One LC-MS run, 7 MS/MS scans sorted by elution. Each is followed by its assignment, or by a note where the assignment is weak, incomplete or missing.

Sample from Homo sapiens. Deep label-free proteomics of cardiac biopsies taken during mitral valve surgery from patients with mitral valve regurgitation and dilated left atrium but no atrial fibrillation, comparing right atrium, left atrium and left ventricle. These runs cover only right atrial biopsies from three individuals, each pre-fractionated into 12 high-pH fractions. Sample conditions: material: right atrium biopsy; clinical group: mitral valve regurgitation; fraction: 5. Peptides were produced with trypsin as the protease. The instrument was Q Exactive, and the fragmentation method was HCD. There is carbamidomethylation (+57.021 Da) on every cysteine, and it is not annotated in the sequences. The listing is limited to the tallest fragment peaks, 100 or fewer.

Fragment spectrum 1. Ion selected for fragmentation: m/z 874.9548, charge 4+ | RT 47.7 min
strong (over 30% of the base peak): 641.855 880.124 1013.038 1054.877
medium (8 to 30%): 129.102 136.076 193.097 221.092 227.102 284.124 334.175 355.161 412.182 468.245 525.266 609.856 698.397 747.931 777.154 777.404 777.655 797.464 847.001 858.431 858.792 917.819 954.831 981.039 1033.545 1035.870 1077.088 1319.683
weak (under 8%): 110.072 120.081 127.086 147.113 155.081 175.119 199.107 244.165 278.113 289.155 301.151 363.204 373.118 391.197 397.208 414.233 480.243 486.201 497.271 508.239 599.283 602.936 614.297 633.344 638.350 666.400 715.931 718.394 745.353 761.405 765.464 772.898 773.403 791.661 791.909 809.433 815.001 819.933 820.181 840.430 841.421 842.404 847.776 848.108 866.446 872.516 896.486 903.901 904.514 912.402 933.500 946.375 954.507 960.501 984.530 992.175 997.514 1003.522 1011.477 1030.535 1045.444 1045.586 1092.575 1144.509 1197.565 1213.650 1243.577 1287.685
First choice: GYLGPEQLPDCLKGCDVVVIPAGVPRKPGM(ox)TR as its M+1 isotope [likely]; alternatively GYLGPEQLPDCLKGCDVVVIPAGVPRKP(ox)GMTR as its M+1 isotope [unlikely]
The site of the modification is ambiguous.
Protein's organism: Homo sapiens
Measured neutral mass: 3495.790 Da (M+1 peak)
Interpreted peaks for the leading candidate: y24+++ at 880.124, y29+++ at 1054.877, y12++ at 641.855, y19++ at 1013.038, a2+ at 193.097, b2+ at 221.092, y25+++ at 917.819, y28+++ at 1035.870, y14++ at 747.931, y24++ at 1319.683, internal-PEQ at 355.161, y15++ at 797.464, imm(Y) at 136.076, y16++ at 847.001, y19-CH4SO++ at 981.039, y13++ at 698.397, internal-GPE at 284.124, internal-GPEQ at 412.182, b3+ at 334.175, y20++ at 1077.088, internal-PE at 227.102, internal-PEQL at 468.245, b8+ at 858.431, y12-CH4SO++ at 609.856, internal-LPDC at 486.201, y24-CH4SO++ at 1287.685, y15-CH4SO++ at 765.464, y22+++ at 809.433, y17++ at 904.514, internal-PDC at 373.118, y26+++ at 960.501, y18++ at 984.530, internal-PDCLK at 614.297, b4+ at 391.197, y20+++ at 718.394, y27+++ at 1003.522, y14-CH4SO++ at 715.931, y23+++ iso1 at 848.108, internal-GP at 155.081, y30+++ at 1092.575, b6-H2O+ at 599.283, y1+ at 175.119, y16-CH4SO++ at 815.001, internal-GP-CO at 127.086, b7+ at 745.353, a4+ at 363.204, y13-CH4SO++ at 666.400, internal-PE-CO at 199.107, y22++ at 1213.650, internal-LGPE at 397.208, b8-H2O+ at 840.430, y12-NH3++ at 633.344, y23+++ at 847.776, y17-CH4SO++ at 872.516

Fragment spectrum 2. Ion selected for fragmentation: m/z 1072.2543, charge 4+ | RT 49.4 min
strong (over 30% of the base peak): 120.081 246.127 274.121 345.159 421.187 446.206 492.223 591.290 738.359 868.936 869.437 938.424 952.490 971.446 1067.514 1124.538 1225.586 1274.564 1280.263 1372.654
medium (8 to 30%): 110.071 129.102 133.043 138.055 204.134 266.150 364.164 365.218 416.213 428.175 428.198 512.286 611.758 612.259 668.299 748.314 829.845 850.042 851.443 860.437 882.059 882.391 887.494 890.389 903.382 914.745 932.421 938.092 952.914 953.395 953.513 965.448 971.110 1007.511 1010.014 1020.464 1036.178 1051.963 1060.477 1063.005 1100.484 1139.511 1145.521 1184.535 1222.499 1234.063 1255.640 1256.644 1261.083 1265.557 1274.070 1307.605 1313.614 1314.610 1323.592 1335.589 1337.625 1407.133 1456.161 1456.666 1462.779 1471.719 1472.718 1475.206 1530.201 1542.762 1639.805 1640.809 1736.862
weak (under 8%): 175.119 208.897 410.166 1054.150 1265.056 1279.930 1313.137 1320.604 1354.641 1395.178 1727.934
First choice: CLATPCHTSGHICYFVSKPGGSEPPAVFTGDTLFVAGCGK as its M+3 isotope [confident]
Mods: only the fixed ones
Chemical formula: C188H284N50O57S4
Calculated mass: 4281.9744 Da
Protein's organism: Homo sapiens
Measured neutral mass: 4284.988 Da (M+3 peak)
Order taken from the database: C1-L2, P5-H11, S17-K18, P19-E23, G39-K40
Interpreted peaks: y17++ iso1 at 869.437, a2+ at 246.127, y17++ at 868.936, y11+ at 1124.538, y12+ at 1225.586, y5+ at 492.223, b23++ iso1 at 1274.564, y13+ at 1372.654, b3+ at 345.159, y7+ at 738.359, b2+ at 274.121, y4+ at 421.187, b26+++ iso1 at 938.424, y6+ at 591.290, y9+ at 952.490, y10+ at 1067.514, imm(F) at 120.081, b4+ at 446.206, b27+++ iso1 at 971.446, y36+++ iso1 at 1280.263, b27++ iso1 at 1456.666, y8+ at 851.443, b23++ at 1274.070, internal-PPAV at 365.218, b24+++ iso1 at 882.391, b26+++ at 938.092, b16++ at 952.914, y14+ iso1 at 1472.718, b11++ iso1 at 612.259, internal-PPA at 266.150, b15++ at 903.382, y1-H2O+ at 129.102, b18-NH3++ at 1051.963, y17+ at 1736.862, y14+ at 1471.719, b11++ at 611.758, b23-NH3++ at 1265.557, b13++ at 748.314, a1+ at 133.043, b27++ at 1456.161, y2+ at 204.134, b14++ at 829.845, b19-NH3++ at 1100.484, b11+ at 1222.499, y3+ at 364.164, y16+ iso1 at 1640.809, internal-PGGSE at 428.175, y37+++ at 1313.614, b12++ at 668.299, y16+ at 1639.805, b12+ at 1335.589, imm(H) at 110.071, b24+++ at 882.059, b4-H2O+ at 428.198, b27+++ at 971.110, b18++ at 1060.477, internal-PPAVF at 512.286, y15+ at 1542.762, b23-H2O++ at 1265.056, y36+++ at 1279.930, y13-H2O+ at 1354.641

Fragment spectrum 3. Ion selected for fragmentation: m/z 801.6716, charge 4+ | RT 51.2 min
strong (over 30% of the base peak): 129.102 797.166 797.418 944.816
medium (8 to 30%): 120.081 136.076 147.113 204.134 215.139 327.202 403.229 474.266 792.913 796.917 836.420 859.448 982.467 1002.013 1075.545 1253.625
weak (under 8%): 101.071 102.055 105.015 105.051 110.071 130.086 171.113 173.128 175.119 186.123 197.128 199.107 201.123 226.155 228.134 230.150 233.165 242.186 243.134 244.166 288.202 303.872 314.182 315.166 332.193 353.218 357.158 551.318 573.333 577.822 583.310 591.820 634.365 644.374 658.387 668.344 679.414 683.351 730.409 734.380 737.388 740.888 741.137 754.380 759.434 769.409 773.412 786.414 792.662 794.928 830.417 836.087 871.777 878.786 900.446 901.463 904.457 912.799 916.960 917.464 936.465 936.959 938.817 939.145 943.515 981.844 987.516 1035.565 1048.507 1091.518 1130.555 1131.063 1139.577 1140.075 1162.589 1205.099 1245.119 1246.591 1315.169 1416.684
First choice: ELKPTKPMQFLGDEETVRKAMEAVAAQGK as its M+1 isotope [confident]
Mods: none
Chemical formula: C139H232N38O44S2
Calculated mass: 3201.6526 Da
Protein's organism: Homo sapiens
Measured neutral mass: 3202.657 Da (M+1 peak)
Order taken from the database: E1-L2, P4-T5, L11-G12, T16-A20
Interpreted peaks: y1-H2O+ at 129.102, parent-NH3++++ at 797.166, parent-NH3++++ iso1 at 797.418, y26+++ at 944.816, parent-H2O++++ at 796.917, y19++ at 1002.013, y23++ at 1253.625, y20++ at 1075.545, a2+ at 215.139, y2+ at 204.134, internal-KPT at 327.202, y23+++ iso1 at 836.420, y16++ at 859.448, imm(F) at 120.081, y4+ at 403.229, y5+ at 474.266, y1+ at 147.113, y17++ iso1 at 917.464, y27++++ at 740.888, y21++ iso1 at 1140.075, y27+++ at 987.516, y27++++ iso1 at 741.137, y3+ at 332.193, internal-LG at 171.113, internal-TV at 201.123, y24+++ at 878.786, imm(Q) at 101.071, y17++ at 916.960, internal-PT at 199.107, internal-TK at 230.150, y18-NH3++ at 936.959, b6-H2O+ at 679.414, y3-NH3+ at 315.166, internal-TV-CO at 173.128, y21-NH3++ at 1131.063, y15++ at 794.928, y3-H2O+ at 314.182, y7+ at 644.374, b13-H2O++ at 734.380, b2+ at 243.134, y14++ at 730.409, y23+++ at 836.087, internal-PMQ at 357.158, internal-LK at 242.186, y21++ at 1139.577, y6+ at 573.333, b3-H2O+ at 353.218, b10-H2O++ at 591.820, y9+ at 904.457, internal-KP at 226.155, y23-NH3++ at 1245.119, y2-H2O+ at 186.123, y1-NH3+ at 130.086, y18-H2O++ at 936.465, b9-H2O+ at 1035.565, y8+ at 773.412, a1+ at 102.055, internal-PTKPMQ at 683.351, b5-H2O+ at 551.318, y22++ at 1205.099, y15-NH3++ at 786.414, y19+++ at 668.344

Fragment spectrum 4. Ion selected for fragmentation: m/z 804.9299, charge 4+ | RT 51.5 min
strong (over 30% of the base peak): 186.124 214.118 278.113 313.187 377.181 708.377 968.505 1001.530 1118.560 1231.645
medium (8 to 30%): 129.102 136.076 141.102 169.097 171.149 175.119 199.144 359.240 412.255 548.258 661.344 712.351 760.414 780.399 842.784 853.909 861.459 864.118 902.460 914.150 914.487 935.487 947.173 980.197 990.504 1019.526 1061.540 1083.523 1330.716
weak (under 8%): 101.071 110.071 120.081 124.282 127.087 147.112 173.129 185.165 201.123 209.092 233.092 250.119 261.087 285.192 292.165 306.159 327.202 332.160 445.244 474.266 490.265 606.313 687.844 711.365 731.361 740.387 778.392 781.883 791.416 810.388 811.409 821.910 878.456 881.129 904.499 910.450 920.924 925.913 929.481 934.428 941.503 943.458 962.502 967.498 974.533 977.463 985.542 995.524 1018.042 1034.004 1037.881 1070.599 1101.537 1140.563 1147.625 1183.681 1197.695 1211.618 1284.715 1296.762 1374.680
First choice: NVVVVDGVRTPFLLSGTSYKDLM(ox)PHDLAR as its M+1 isotope [confident]
Mods: oxidation on M23
Chemical formula: C143H231N39O43S
Calculated mass: 3214.6809 Da
Protein's organism: Homo sapiens
Measured neutral mass: 3215.690 Da (M+1 peak)
Order taken from the database: N1-V2, G7-L13, L22-M23, P24-H25, L27-A28
Interpreted peaks: a2+ at 186.124, b2+ at 214.118, y8+ at 968.505, b3+ at 313.187, y27+++ at 1001.530, y6+ at 708.377, imm(Y) at 136.076, y25+++ at 935.487, y23+++ at 864.118, y24+++ at 902.460, y9+ at 1083.523, y15++ at 853.909, y3+ at 359.240, y9-CH4SO+ at 1019.526, y1+ at 175.119, internal-VV-CO at 171.149, internal-VV at 199.144, b4+ at 412.255, y14++ at 810.388, imm(H) at 110.071, y16++ at 910.450, y7-CH4SO+ at 791.416, y10+ at 1211.618, y15-CH4SO++ at 821.910, y10++ at 606.313, y8-CH4SO+ at 904.499, imm(F) at 120.081, internal-LS at 201.123, y4+ at 474.266, y10-CH4SO+ at 1147.625, y12++ at 731.361, y16-CH4SO++ at 878.456, internal-LS-CO at 173.129, a3+ at 285.192, internal-YK at 292.165, y11++ at 687.844, y13++ at 781.883, y11+ at 1374.680, y14-CH4SO++ at 778.392

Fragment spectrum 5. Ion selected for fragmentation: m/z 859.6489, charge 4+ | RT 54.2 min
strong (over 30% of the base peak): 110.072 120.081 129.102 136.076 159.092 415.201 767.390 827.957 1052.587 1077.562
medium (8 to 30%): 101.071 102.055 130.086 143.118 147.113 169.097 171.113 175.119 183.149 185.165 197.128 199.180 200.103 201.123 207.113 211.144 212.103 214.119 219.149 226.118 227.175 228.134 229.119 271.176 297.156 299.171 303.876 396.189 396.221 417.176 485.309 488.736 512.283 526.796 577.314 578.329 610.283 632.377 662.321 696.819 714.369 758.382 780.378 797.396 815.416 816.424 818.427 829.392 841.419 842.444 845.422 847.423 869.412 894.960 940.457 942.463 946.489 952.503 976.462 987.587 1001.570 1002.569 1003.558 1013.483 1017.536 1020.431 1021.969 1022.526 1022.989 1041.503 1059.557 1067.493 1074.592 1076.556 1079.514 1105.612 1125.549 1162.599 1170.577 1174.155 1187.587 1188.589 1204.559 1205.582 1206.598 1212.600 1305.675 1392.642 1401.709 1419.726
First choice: YRGSIHDFPGFDPNQDAEALYTAMKGFGSDK as its M+1 isotope [probable]
Mods: none
Chemical formula: C153H220N40O49S
Calculated mass: 3433.5674 Da
Protein's organism: Homo sapiens
Measured neutral mass: 3434.566 Da (M+1 peak)
Order taken from the database: Y1-I5, P9-D12, P13-L20, M24-K25, G26-D30
Interpreted peaks: y1-H2O+ at 129.102, imm(F) at 120.081, imm(Y) at 136.076, imm(H) at 110.072, b7++ at 415.201, b12++ at 696.819, b7+ at 829.392, b8+ at 976.462, y1+ at 147.113, y11+ at 1204.559, y10+ at 1041.503, internal-DFPG at 417.176, imm(Q) at 101.071, b8++ at 488.736, y6+ at 610.283, imm(E) at 102.055, y8+ at 869.412, y19++ at 1021.969, y1-NH3+ at 130.086, y9+ at 940.457, b12+ at 1392.642, b5+ at 577.314, b6+ at 714.369

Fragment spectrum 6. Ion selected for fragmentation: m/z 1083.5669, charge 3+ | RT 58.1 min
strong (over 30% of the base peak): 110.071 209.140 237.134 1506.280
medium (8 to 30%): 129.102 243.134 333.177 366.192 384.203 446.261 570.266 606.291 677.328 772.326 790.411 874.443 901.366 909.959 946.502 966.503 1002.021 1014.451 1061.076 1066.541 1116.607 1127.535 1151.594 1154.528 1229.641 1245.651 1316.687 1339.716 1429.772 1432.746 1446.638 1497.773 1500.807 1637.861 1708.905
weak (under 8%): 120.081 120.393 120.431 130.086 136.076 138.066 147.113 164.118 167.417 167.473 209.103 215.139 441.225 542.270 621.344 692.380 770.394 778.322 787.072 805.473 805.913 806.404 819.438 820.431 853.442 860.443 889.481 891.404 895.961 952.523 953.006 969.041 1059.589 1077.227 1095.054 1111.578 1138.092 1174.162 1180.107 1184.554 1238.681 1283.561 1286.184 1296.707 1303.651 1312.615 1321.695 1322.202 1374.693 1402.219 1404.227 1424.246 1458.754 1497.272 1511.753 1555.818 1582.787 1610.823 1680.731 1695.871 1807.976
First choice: HVFGESDELIGQKVAHALAEGLGVIACIGEK as its M+1 isotope [confident]
Mods: only the fixed ones
Chemical formula: C143H231N39O45S
Calculated mass: 3246.6707 Da
Protein's organism: Homo sapiens
Measured neutral mass: 3247.679 Da (M+1 peak)
Order taken from the database: S6-D7, G29-E30
Interpreted peaks: b2+ at 237.134, a2+ at 209.140, y29++ at 1506.280, imm(H) at 110.071, y9+ at 946.502, y11+ at 1116.607, b3-H2O+ at 366.192, y13+ at 1316.687, y6+ at 677.328, y5+ at 606.291, y7+ at 790.411, b10+ at 1127.535, y14+ at 1429.772, y15+ at 1500.807, y3+ at 333.177, y12+ at 1245.651, b9+ at 1014.451, y28++ at 1432.746, y1-H2O+ at 129.102, b18++ at 966.503, y21++ at 1061.076, b3+ at 384.203, b17++ at 909.959, b24++ at 1229.641, y4+ at 446.261, internal-EL at 243.134, b5+ at 570.266, b20++ at 1066.541, y29-NH3++ at 1497.773, b19++ at 1002.021, b22++ at 1151.594, y16+ at 1637.861, y17+ at 1708.905, y26++ at 1339.716, b16++ at 874.443, b8+ at 901.366, b7+ at 772.326, b23++ at 1180.107, y24++ at 1238.681, y16++ at 819.438, imm(F) at 120.081, y1+ at 147.113, b26++ iso1 at 1322.202, b12+ at 1312.615, y30++ at 1555.818, b25++ at 1286.184, y8+ at 889.481, parent-H2O+++ at 1077.227, y10+ at 1059.589, b21++ at 1095.054, internal-EL-CO at 215.139, y29-H2O++ at 1497.272, b14++ at 770.394, b15+ at 1610.823, b15++ at 805.913, y18+ at 1807.976, y23++ at 1174.162, y27++ at 1404.227, y1-NH3+ at 130.086, b4+ at 441.225, a5+ at 542.270, b26++ at 1321.695, b11+ at 1184.554, internal-AH at 209.103

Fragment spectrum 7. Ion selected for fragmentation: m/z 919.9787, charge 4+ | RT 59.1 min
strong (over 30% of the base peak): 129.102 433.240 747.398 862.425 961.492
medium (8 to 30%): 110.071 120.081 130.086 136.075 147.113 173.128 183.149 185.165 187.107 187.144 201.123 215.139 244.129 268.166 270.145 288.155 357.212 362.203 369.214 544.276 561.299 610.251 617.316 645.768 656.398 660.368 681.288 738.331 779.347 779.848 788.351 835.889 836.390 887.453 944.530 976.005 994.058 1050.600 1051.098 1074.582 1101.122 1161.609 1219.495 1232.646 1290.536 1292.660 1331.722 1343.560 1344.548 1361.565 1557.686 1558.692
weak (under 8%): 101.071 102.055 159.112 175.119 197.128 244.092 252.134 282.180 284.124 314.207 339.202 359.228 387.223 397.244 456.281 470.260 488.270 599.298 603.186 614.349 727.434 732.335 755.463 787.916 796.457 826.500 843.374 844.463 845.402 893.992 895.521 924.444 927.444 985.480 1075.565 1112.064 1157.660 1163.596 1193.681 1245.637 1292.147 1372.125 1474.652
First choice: LSSVTEDEDQDAALTIVTVLDKVASIVDSVQASQK as its M+2 isotope [confident]
Mods: none
Chemical formula: C156H264N40O61
Calculated mass: 3673.8786 Da
Protein's organism: Homo sapiens
Measured neutral mass: 3675.886 Da (M+2 peak)
Order taken from the database: L1-S2, E8-D11, D21-K22, S33-Q34
Interpreted peaks: y8+ at 862.425, y9+ at 961.492, y7+ at 747.398, y1-H2O+ at 129.102, y4+ at 433.240, y5+ at 561.299, y19++ at 994.058, y11+ at 1161.609, y3+ at 362.203, y12+ at 1232.646, b2+ at 201.123, b13+ at 1361.565, y18++ at 944.530, b4-H2O+ at 369.214, a2+ at 173.128, y20++ iso1 at 1051.098, y5-NH3+ at 544.276, y6+ at 660.368, b3-H2O+ at 270.145, b11+ at 1219.495, y1+ at 147.113, y21++ at 1101.122, y10+ at 1074.582, y13+ at 1331.722, b25-H2O++ iso1 at 1292.660, b6+ at 617.316, y20++ at 1050.600, b15-H2O+ iso1 at 1558.692, internal-LT at 215.139, b12+ at 1290.536, internal-LT-CO at 187.144, b15-H2O+ at 1557.686, b13-NH3+ at 1344.548, internal-LDK at 357.212, b13-H2O+ at 1343.560, internal-SV at 187.107, internal-DK at 244.129, y1-NH3+ at 130.086, b3+ at 288.155, b6-H2O+ at 599.298, internal-SV-CO at 159.112, imm(Q) at 101.071, internal-LT-H2O at 197.128, b4+ at 387.223, internal-VLDK at 456.281, y22++ at 1157.660, y16++ at 844.463, y8-NH3+ at 845.402, imm(E) at 102.055, y15++ at 787.916, b7+ at 732.335, internal-TIV at 314.207, y17++ at 893.992, b25-H2O++ at 1292.147, a4+ at 359.228, b14+ at 1474.652, b5+ at 488.270, b5-H2O+ at 470.260, internal-DQ at 244.092, b8-H2O+ at 843.374